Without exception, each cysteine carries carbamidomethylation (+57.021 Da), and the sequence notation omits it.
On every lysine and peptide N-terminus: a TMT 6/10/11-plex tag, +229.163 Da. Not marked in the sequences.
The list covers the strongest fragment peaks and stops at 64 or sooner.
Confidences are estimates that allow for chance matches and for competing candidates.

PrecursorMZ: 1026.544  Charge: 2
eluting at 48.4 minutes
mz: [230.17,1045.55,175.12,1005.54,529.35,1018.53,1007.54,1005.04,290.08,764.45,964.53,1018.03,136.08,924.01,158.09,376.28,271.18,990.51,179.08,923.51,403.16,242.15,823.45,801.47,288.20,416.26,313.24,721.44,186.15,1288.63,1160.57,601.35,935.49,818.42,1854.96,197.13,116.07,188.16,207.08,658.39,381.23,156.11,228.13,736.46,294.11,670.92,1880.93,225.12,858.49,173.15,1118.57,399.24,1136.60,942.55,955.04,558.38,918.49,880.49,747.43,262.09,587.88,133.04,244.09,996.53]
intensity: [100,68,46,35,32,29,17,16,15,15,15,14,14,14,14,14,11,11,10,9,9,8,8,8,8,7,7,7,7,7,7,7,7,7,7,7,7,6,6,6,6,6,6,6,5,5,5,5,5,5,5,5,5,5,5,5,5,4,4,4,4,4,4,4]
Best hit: no peptide assigned

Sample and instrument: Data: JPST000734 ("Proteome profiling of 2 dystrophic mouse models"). Organism(s): Mus musculus. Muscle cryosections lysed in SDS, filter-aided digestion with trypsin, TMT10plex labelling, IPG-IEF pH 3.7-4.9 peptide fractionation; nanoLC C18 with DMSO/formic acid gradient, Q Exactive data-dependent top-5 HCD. Sample conditions: strain: C57BL/6 background; material: tibialis anterior muscle; health: mixed: healthy and Duchenne muscular dystrophy models; time: 16 weeks of age; multiplexed genotypes: wild type, mdx, mdx52 (3 mice each); fraction: IEF fraction 36. The digest was prepared with trypsin. MS2 spectra: HCD, acquired on Q Exactive.